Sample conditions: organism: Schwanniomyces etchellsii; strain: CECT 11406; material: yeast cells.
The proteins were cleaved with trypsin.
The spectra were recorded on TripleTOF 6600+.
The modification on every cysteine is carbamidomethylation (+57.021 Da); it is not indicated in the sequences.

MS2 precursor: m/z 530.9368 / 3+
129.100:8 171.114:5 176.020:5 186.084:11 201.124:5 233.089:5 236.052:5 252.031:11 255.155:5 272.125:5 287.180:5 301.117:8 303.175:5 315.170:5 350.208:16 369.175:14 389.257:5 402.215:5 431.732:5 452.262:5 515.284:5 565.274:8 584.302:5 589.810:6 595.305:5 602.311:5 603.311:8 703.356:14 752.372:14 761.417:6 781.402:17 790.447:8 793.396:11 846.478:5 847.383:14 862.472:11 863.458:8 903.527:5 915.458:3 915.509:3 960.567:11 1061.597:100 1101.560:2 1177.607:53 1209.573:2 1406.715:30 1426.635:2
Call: ANDISDITKEDLTR - 90%
Modifications: none
Intensity explained: 22%
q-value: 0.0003
Precursor neutral mass: 1589.789 Da
Residues whose order the peaks leave open: A1-N2, S5-I7, K9-D11, L12-R14
Assigned peaks:
186.084,b2
301.117,b3
389.257,y3
431.732,y7++
703.356,y12++
761.417,y6
862.472,y7
1177.607,y10